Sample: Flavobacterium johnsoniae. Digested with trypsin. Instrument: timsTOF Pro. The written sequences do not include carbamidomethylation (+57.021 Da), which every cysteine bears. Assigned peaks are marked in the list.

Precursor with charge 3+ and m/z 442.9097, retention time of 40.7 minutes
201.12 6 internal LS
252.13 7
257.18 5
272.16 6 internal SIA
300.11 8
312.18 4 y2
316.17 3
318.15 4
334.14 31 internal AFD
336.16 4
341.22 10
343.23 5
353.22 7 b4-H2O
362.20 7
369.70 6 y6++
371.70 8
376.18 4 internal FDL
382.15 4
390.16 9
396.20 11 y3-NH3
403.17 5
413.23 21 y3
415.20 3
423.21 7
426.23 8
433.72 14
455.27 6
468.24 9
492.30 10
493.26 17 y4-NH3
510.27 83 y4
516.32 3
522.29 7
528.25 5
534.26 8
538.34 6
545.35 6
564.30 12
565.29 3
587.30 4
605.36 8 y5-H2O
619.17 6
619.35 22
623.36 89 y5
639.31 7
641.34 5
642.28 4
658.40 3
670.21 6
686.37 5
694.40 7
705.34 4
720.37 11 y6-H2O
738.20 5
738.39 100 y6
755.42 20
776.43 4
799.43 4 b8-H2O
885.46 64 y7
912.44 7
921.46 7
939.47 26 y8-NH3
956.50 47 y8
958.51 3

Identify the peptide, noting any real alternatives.
GLSIAFDLPTHR
Estimated confidence: high

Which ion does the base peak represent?
You are looking at y6 at m/z 738.39, which corresponds to the last 6 residues (DLPTHR), charge 1+.

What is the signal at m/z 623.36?
At m/z 623.36 the ion is y5, which denotes the last 5 residues (LPTHR), charge 1+.

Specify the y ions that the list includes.
y2, y3, y4, y5, y6, y7 and y8.

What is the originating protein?
methylmalonyl-CoA mutase (BKM63_01415, A0A1J7BZ50), residues 110 to 121 (other genes whose proteins hold it: 1).